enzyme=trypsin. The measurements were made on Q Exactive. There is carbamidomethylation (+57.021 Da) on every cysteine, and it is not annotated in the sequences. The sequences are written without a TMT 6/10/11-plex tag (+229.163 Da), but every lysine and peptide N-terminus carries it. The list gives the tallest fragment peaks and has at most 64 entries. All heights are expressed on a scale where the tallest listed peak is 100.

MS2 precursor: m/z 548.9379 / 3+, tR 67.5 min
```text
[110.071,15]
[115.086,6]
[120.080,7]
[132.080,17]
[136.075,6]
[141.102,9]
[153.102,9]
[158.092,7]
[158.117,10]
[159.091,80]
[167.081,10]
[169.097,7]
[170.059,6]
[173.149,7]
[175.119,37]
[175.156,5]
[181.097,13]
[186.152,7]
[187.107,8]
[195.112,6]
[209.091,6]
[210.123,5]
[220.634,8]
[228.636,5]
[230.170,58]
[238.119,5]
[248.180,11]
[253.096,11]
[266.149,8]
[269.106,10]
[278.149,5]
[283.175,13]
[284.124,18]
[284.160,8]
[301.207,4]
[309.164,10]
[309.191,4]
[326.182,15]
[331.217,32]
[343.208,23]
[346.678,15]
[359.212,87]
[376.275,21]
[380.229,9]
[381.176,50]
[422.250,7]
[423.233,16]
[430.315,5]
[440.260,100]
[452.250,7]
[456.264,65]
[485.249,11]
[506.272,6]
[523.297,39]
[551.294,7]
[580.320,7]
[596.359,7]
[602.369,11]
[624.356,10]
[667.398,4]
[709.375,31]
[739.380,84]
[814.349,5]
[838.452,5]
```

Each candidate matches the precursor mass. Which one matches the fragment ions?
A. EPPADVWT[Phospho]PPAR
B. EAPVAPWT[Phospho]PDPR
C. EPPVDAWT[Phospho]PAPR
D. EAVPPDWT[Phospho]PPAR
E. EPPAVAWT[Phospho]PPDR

A
Matched ions (b and y): 9 for A, 2 for B, 7 for C, 6 for D and 4 for E.

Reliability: 99%
Fragment assignments:
  141.102 int(PA-CO)
  158.092 y1-NH3
  159.091 immonium W
  169.097 int(PA)
  175.119 y1
  195.112 int(PP)
  220.634 y4 2+
  230.170 cleaved tag
  266.149 int(PPA)
  284.124 int(PAD)
  326.182 y3-NH3
  331.217 a1
  343.208 y3
  359.212 b1
  381.176 int(PPAD)
  422.250 y4-H2O
  423.233 y4-NH3
  440.260 y4
  456.264 b2
  523.297 y5-H3PO4
  596.359 a4
  624.356 b4
  709.375 y6-H3PO4
  739.380 b5
  838.452 b6